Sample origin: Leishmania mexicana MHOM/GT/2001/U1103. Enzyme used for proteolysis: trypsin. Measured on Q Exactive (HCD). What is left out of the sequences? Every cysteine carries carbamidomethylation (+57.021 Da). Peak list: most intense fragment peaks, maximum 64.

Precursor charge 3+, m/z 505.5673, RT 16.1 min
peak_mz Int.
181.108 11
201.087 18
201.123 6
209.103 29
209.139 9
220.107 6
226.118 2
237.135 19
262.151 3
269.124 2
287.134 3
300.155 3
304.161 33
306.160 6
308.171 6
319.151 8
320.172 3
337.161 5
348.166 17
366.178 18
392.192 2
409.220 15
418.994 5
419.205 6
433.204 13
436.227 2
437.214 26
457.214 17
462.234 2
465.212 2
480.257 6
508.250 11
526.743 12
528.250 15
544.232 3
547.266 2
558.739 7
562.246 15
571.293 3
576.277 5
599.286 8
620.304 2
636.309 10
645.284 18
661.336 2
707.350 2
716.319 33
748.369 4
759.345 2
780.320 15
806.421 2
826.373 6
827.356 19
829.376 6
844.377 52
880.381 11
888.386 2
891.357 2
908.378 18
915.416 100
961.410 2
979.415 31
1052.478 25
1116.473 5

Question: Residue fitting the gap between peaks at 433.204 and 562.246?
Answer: Peak-to-peak difference 129.042; matches glutamate (E), residue mass 129.043.

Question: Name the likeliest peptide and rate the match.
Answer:
  VAEVHAQAM[Oxidation]EEER | confident

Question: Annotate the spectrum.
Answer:
* 304.161 = y2 +ER
* 433.204 = y3 +E
* 562.246 = y4 +E
* 780.320 = y6 +AM[Oxidation]
* 908.378 = y7 +Q
* 979.415 = y8 +A
* 1116.473 = y9 +H
* 558.739 = y9++
* 300.155 = b3 +VAE
* 806.421 = b8
* 287.134 = y2-NH3
* 544.232 = y4-H2O
* 645.284 = y5-CH4SO
* 716.319 = y6-CH4SO
* 844.377 = y7-CH4SO
* 891.357 = y7-NH3
* 915.416 = y8-CH4SO
* 961.410 = y8-H2O
* 1052.478 = y9-CH4SO
* 526.743 = y9-CH4SO++
* 308.171 = int(VHA)
* 337.161 = int(HAQ)
* 348.166 = int(EVH-H2O)
* 366.178 = int(EVH)
* 436.227 = int(VHAQ)
* 437.214 = int(AEVH)

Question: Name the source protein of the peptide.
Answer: Trichohyalin-plectin-homology domain-containing protein (LMXM_36_4910, E9ATS5), residues 160 to 172.

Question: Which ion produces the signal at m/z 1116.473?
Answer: The ion observed at m/z 1116.473 is y9. It represents the last 9 residues (HAQAMEEER), charge 1+.

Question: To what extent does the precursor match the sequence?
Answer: The error is -2.0 ppm, given a calculated m/z of 505.5683.